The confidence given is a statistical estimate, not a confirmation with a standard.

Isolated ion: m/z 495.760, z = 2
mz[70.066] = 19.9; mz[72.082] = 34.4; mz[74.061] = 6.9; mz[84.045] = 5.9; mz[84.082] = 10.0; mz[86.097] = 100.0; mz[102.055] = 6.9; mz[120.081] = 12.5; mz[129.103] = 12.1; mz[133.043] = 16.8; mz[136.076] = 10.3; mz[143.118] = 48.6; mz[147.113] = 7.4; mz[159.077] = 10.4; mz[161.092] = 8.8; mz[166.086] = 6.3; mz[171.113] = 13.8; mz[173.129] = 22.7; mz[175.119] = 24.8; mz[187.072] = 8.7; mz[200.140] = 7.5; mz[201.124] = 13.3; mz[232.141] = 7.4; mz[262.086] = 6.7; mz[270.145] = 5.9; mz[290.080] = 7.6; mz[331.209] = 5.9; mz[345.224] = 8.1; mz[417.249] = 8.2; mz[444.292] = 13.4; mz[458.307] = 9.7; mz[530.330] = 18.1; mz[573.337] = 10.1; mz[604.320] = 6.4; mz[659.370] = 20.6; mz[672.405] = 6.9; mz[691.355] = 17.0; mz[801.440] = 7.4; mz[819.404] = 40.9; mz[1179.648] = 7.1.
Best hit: GELSC(cam)IVGR - fairly high, 90%
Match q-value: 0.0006
Protein match: Metal resistance protein YCF1 (SMACR_01966, A0A8S8ZFP1)
Measured neutral mass: 989.505 Da
Order not shown by the fragments: G1-E2
Peaks accounted for:
  86.097 immonium L/I
  72.082 immonium V
  175.119 y1
  691.355 y6
  133.043 immonium C(cam)
  444.292 y4
  159.077 a2
  187.072 b2
  232.141 y2
  102.055 immonium E
  604.320 y5
  331.209 y3
  84.045 immonium E-H2O
Probable co-eluting peptide: AVC(cam)ELLER, charge 2, m/z 495.26; its peaks: b2 171.113, y3 417.249, y4 530.330, y5 659.370, y6 819.404

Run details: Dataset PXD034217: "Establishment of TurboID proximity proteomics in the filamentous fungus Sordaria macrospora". Sample: Sordaria macrospora. Conditions of this sample: material: mycelium; medium: Sordaria Westergaard's medium with 50 nM biotin and 40 mg/L arginine; time: 4 days growth; treatment: biotin boost 10 µM, 30 min; extract: biotin affinity purification (Strep-Tactin). The enzyme used for digestion was trypsin. The mass spectrometer was Q Exactive HF. Where isotope peaks gave a fragment's charge, it was converted to its singly charged m/z.